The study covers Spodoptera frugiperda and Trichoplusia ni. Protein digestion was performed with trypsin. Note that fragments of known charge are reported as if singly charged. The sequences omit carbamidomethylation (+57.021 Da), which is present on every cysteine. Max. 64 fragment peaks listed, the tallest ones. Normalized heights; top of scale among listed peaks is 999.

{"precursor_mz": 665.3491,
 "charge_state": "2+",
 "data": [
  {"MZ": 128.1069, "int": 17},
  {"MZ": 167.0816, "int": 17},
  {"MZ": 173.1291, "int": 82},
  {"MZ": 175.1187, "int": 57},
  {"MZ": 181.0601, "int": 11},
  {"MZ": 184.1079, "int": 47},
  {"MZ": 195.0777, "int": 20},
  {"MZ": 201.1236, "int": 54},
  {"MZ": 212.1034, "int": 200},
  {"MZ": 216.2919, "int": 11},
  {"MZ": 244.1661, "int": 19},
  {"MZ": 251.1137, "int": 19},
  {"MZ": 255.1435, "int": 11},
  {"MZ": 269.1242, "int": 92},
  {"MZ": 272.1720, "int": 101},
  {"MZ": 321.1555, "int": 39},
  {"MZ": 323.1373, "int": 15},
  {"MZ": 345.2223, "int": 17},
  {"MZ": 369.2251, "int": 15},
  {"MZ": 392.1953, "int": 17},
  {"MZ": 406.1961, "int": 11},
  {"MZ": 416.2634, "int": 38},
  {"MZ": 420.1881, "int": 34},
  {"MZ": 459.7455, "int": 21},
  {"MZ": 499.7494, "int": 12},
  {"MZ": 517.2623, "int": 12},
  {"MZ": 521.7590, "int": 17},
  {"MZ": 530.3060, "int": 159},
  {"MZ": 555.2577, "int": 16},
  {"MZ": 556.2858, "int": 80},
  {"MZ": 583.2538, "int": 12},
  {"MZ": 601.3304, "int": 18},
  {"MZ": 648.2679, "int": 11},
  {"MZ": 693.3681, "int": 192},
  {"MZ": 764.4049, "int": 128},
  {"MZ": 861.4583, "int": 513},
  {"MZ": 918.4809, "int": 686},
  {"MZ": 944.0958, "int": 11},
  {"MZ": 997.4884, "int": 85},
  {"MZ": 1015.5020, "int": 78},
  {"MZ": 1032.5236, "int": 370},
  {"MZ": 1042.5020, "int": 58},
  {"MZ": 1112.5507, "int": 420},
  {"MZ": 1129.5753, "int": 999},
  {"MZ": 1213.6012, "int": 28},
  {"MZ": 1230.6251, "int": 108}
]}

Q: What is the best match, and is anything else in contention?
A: VTPNGPAYNAGLR - 0.99

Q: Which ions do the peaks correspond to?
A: 175.1187: y_1, 345.2223: y_3, 416.2634: y_4, 530.3060: y_5, 693.3681: y_6, 764.4049: y_7, 861.4583: y_8, 918.4809: y_9, 459.7455: y_9 2+, 1032.5236: y_10, 1129.5753: y_11, 1230.6251: y_12, 201.1236: b_2, 1042.5020: b_11, 1015.5020: y_10-NH3, 1112.5507: y_11-NH3, 1213.6012: y_12-NH3, 173.1291: a_2, 184.1079: internal PN-CO, 212.1034: internal PN, 269.1242: internal PNG, 420.1881: internal AYNA